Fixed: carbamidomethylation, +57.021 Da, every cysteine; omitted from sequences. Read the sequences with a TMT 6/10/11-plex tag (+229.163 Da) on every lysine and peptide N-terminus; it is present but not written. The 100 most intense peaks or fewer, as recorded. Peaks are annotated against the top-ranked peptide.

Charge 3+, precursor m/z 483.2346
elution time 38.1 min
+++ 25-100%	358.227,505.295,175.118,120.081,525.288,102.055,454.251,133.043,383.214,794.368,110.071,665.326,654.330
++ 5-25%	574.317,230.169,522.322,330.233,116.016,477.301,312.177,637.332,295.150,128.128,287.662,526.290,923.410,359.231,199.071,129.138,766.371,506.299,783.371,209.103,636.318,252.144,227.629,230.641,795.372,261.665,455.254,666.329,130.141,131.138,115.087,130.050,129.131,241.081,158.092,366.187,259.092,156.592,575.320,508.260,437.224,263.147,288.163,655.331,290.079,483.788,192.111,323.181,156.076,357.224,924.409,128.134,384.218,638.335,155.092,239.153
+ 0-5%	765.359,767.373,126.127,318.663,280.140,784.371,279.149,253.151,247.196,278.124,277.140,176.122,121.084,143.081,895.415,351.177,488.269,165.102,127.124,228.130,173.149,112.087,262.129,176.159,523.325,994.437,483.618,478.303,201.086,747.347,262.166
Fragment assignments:
| m/z | ion |
|---|---|
| 175.118 | y1+ +R |
| 312.177 | y2+ +H |
| 156.592 | y2++ |
| 383.214 | y3+ +A |
| 192.111 | y3++ |
| 454.251 | y4+ +A |
| 227.629 | y4++ |
| 525.288 | y5+ +A |
| 263.147 | y5++ |
| 654.330 | y6+ +E |
| 783.371 | y7+ +E |
| 358.227 | b1+ +Q |
| 505.295 | b2+ +F |
| 665.326 | b3+ +C |
| 794.368 | b4+ +E |
| 923.410 | b5+ +E |
| 158.092 | y1-NH3+ |
| 295.150 | y2-NH3+ |
| 366.187 | y3-NH3+ |
| 437.224 | y4-NH3+ |
| 508.260 | y5-NH3+ |
| 636.318 | y6-H2O+ |
| 318.663 | y6-H2O++ |
| 765.359 | y7-H2O+ |
| 488.269 | b2-NH3+ |
| 330.233 | a1+ |
| 477.301 | a2+ |
| 637.332 | a3+ |
| 766.371 | a4+ |
| 895.415 | a5+ |
| 115.087 | int. AA-CO |
| 143.081 | int. AA |
| 201.086 | int. EA |
| 209.103 | int. AH |
| 241.081 | int. EE-H2O |
| 259.092 | int. EE |
| 280.140 | int. AAH |
| 290.079 | int. CE |
| 351.177 | int. AAAH |
| 102.055 | immonium E |
| 110.071 | immonium H |
| 112.087 | immonium R-NH3 |
| 120.081 | immonium F |
| 133.043 | immonium C(cam) |
| 230.169 | whole tag |
| 126.127 | tag reporter |
| 127.124 | tag reporter |
| 128.128 | tag reporter |
| 128.134 | tag reporter |
| 129.131 | tag reporter |
| 129.138 | tag reporter |
| 130.141 | tag reporter |
| 131.138 | tag reporter |
| 121.084 | immonium F isotope |
| 176.122 | y1+ isotope |
| 228.130 | y4++ isotope |
| 359.231 | b1+ isotope |
| 384.218 | y3+ isotope |
| 455.254 | y4+ isotope |
| 478.303 | a2+ isotope |
| 506.299 | b2+ isotope |
| 526.290 | y5+ isotope |
| 638.335 | a3+ isotope |
| 655.331 | y6+ isotope |
| 666.329 | b3+ isotope |
| 767.373 | a4+ isotope |
| 784.371 | y7+ isotope |
| 795.372 | b4+ isotope |
| 924.409 | b5+ isotope |
Peptide call: QFCEEAAAHR [99%]
PTMs: only the fixed ones; Precursor error: -3.9 ppm; Matched intensity: 83%; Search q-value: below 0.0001; Observed mass: 1446.682 Da; Order not fixed by the main ion series: none

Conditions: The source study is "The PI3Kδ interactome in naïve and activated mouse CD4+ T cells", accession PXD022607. The biological material was derived from Mus musculus. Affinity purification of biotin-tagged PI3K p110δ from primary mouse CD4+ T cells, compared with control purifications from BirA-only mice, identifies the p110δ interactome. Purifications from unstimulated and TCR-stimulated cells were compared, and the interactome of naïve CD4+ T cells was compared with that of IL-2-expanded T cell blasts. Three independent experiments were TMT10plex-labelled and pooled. Sample conditions: material: CD4+ T cell blasts; extract: streptavidin affinity purification; mixed: p110δ-AviTag vs control pull-down, unstimulated vs TCR-stimulated. The enzyme used for digestion was trypsin. The instrument was Q Exactive Plus, and the fragmentation method was HCD.